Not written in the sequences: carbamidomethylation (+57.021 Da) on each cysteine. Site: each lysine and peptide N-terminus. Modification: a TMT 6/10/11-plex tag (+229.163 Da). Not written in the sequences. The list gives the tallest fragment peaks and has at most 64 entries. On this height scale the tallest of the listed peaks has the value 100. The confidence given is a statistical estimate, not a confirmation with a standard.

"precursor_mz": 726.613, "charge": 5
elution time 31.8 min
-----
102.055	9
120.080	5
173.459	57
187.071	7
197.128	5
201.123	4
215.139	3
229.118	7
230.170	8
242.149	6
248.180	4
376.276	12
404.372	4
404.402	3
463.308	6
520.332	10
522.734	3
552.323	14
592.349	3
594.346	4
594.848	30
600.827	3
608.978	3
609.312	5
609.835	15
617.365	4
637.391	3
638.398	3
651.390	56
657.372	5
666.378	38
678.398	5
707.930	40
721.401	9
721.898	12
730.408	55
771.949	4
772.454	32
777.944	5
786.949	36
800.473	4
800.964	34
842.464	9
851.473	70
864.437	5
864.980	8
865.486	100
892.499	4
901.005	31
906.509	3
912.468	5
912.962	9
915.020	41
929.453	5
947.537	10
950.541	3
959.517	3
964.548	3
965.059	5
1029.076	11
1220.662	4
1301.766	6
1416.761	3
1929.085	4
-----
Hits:
1. IKEETEIIEGEVVEIQIDRPATGTGSK 99%
Share of listed intensity explained: 82% | Backbone bonds with an ion: 18 of 26 | Taxon: Homo sapiens | Precursor neutral mass: 3628.029 Da | Order not shown by the fragments: I1-E6, P20-T22, G23-T24
What each peak is: imm E at 102.055; internal EG at 187.071; internal EV-CO at 201.123; internal EV at 229.118; cleaved tag at 230.170; internal IQ at 242.149; y1 at 376.276; y2 at 463.308; y3 at 520.332; y9^2 at 552.323; b6^2 at 594.848; y10-H2O^2 at 600.827; y10^2 at 609.835; b7^2 at 651.390; y11-H2O^2 at 657.372; y11^2 at 666.378; y5 at 678.398; b8^2 at 707.930; y12-H2O^2 at 721.401; y12-NH3^2 at 721.898; y12^2 at 730.408; b9^2 at 772.454; y13-H2O^2 at 777.944; y13^2 at 786.949; b10^2 at 800.964; y14-H2O^2 at 842.464; y14^2 at 851.473; b11^2 at 865.486; y15-NH3^2 at 892.499; y15^2 at 901.005; b12-NH3^2 at 906.509; b12^2 at 915.020; y8 at 947.537; y16^2 at 950.541; b13^2 at 964.548; b13^2+i at 965.059; b14^2 at 1029.076; b7 at 1301.766

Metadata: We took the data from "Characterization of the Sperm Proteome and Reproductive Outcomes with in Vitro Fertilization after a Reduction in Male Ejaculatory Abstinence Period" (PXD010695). The origin of the sample is Homo sapiens. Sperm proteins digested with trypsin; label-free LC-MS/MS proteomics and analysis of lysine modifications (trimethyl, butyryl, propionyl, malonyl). The sample: material: sperm from semen; clinical group: normal. For digestion, trypsin was used. Acquired on Orbitrap Fusion with HCD.